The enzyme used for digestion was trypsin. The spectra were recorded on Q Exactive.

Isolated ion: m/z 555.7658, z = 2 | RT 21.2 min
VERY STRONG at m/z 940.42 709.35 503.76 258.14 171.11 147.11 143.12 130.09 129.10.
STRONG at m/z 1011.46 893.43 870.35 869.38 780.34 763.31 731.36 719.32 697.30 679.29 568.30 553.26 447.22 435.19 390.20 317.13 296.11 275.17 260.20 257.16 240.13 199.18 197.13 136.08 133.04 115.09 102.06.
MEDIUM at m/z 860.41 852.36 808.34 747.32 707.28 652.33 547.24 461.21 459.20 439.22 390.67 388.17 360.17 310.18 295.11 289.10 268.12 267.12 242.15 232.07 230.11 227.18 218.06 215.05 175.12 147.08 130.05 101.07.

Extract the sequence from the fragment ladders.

The precursor's neutral mass is 1109.517 Da, given m/z 555.7658 and charge 2+.

The y-ion series, read from the C-terminus, with a start of 19.018 (water plus a proton):
y1 147.11: +128.09 = K
y2 275.17: +128.06 = Q
y3 390.20: +115.03 = D
y4 553.26: +163.06 = Y
y5 652.33: +99.07 = V
y6 709.35: +57.02 = G
y7 869.38: +160.03 = C(+57.02)
y8 940.42: +71.04 = A
y9 1011.46: +71.04 = A
Step from the final y ion to the whole peptide (MH+): 99.06 = V

b-ion ladder, read starting at the N-terminus, from a single proton (1.007):
b2 171.11: +170.10 = a gap (could be A + V, or G + L/I, in either order)
b3 242.15: +71.04 = A
b5 459.20: +217.05 = a gap (could be C(+57.02) + G, in either order)

The assignment is VAAC[Carbamidomethyl]GVYDQK, and calculation gives its mass as 1109.518 Da.

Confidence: almost certain
Assignments:
101.07	Imm-Q
129.10	y1-H2O
130.09	y1-NH3
133.04	Imm-C(cam)
136.08	Imm-Y
143.12	a2
147.11	y1
171.11	b2
218.06	internal C[Carbamidomethyl]G
232.07	internal AC[Carbamidomethyl]
242.15	b3
257.16	y2-H2O
258.14	y2-NH3
275.17	y2
289.10	internal AC[Carbamidomethyl]G
317.13	internal C[Carbamidomethyl]GV
388.17	internal AC[Carbamidomethyl]GV
390.20	y3
435.19	y7 2+
459.20	b5
553.26	y4
652.33	y5
709.35	y6
852.36	y7-NH3
869.38	y7
940.42	y8
1011.46	y9